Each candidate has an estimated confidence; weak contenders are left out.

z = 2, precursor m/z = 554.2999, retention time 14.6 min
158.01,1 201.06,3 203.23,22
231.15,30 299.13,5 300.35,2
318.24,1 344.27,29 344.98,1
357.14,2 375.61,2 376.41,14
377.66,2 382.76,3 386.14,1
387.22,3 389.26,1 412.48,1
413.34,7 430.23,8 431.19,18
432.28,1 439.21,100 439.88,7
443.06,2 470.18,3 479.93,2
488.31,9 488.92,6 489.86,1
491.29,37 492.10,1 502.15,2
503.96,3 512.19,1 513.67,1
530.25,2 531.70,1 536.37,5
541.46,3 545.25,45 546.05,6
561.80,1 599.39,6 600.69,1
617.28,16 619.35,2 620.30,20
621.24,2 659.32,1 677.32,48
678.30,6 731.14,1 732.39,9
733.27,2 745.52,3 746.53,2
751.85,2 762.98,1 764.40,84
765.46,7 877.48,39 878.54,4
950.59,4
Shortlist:
- MVLSGEDK(tmt) (prob. 99%)
PTMs: a TMT 6/10/11-plex tag on K8 | Mass error: +0.7 ppm | Intensity explained: 88% | Residues whose order the peaks leave open: none
Fragment matches: 203.23: a2, 231.15: b2, 344.27: b3, 376.41: y1, 382.76: y5++, 413.34: b4-H2O, 430.23: y6-H2O++, 431.19: b4, 432.28: b4 M+1, 439.21: y6++, 470.18: b5-H2O, 488.31: b5, 488.92: y7++, 491.29: y2, 492.10: y2 M+1, 545.25: parent-H2O++, 599.39: b6-H2O, 617.28: b6, 620.30: y3, 621.24: y3 M+1, 677.32: y4, 678.30: y4 M+1, 732.39: b7, 733.27: b7 M+1, 764.40: y5, 765.46: y5 M+1, 877.48: y6, 878.54: y6 M+1

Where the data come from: Organisms in this study: Homo sapiens and Mus musculus. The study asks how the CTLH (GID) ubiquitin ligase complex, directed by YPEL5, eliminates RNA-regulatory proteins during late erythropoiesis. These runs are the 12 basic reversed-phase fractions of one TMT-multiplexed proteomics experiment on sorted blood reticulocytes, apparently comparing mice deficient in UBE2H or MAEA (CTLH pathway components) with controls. Experimental condition: material: sorted blood reticulocytes; method: TMT multiplexed, SPS-MS3 with FAIMS; fraction: BPRP fraction 07. Digested with trypsin. The peptide ions were fragmented by CID. Fragment tolerance: 0.5 m/z.